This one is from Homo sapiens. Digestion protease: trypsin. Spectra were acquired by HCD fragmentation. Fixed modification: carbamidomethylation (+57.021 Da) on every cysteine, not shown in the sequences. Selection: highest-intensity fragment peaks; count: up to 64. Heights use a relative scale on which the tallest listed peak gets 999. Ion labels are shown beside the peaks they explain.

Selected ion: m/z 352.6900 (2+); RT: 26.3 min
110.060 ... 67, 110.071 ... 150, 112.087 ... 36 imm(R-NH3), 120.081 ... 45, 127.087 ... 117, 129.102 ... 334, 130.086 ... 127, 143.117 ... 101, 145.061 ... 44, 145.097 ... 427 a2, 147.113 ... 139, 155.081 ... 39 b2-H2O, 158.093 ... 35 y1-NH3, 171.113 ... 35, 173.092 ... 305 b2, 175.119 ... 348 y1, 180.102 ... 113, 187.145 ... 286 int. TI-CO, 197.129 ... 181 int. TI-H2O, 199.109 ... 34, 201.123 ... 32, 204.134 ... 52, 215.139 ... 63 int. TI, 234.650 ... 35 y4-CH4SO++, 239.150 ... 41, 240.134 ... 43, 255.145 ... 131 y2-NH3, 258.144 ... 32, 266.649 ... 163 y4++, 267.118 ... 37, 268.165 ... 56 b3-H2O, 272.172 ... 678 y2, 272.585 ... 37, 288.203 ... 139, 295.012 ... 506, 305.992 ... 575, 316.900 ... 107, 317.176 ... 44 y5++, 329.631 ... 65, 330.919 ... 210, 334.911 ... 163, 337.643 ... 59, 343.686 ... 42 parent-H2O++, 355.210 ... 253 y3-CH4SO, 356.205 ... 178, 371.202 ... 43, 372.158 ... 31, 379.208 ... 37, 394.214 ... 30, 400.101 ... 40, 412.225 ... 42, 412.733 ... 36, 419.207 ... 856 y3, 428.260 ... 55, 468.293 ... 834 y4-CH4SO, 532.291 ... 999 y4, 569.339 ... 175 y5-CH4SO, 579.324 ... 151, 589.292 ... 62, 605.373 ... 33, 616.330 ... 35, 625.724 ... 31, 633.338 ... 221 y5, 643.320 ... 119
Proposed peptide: ATIM[+15.9949]PR
Assignment confidence: probable, 90%
PTMs: oxidation on M4 | Precursor error: -4.6 ppm | Backbone bonds with an ion: 5 of 5 | From protein: ATP-dependent zinc metalloprotease YME1L1 (YME1L1, Q96TA2) | Species: Homo sapiens | Precursor neutral mass: 703.365 Da | Order taken from the database: none